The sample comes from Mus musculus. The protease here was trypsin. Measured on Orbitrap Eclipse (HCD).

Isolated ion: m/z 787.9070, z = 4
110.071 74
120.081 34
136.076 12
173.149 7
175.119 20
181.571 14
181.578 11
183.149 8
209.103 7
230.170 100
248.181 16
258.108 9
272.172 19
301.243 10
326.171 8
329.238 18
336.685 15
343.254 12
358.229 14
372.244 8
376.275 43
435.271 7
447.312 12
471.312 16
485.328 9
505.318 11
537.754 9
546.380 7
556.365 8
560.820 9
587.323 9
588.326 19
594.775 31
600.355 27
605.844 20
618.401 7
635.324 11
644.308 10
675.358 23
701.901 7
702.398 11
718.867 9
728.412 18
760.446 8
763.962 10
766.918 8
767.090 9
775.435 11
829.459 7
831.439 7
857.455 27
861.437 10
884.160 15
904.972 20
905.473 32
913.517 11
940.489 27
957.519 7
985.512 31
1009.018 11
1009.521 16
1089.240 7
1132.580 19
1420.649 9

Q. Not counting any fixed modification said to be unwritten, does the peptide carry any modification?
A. Yes, it bears a TMT 6/10/11-plex tag on the N-terminus and a TMT 6/10/11-plex tag on K21.

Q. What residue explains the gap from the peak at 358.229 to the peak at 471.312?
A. Observed 113.083, residue mass 113.084, matched to leucine or isoleucine (L/I).

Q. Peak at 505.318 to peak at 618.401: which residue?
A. The distance between the peaks is 113.083, which fits the residue mass of leucine or isoleucine (L/I), 113.084.

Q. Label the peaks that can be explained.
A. H immonium at 110.071; F immonium at 120.081; intact tag at 230.170; b1 at 358.229; y1 at 376.275; b2 at 471.312; y2 at 505.318; b3 at 600.355; y3 at 618.401; b8(2+) at 635.324; y9(2+) at 702.398; b4 at 728.412; y10(2+) at 766.918; a5 at 829.459; y11(2+) at 831.439; b5 at 857.455; y12(2+) at 904.972; y12(2+) 13C at 905.473; y13(2+) at 940.489; a6 at 957.519; b6 at 985.512; y14(2+) at 1009.018; y14(2+) 13C at 1009.521; b7 at 1132.580

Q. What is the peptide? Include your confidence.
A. (+229.16)-QLEQEQFHAFEEMIQRQELEK(+229.16) - 99%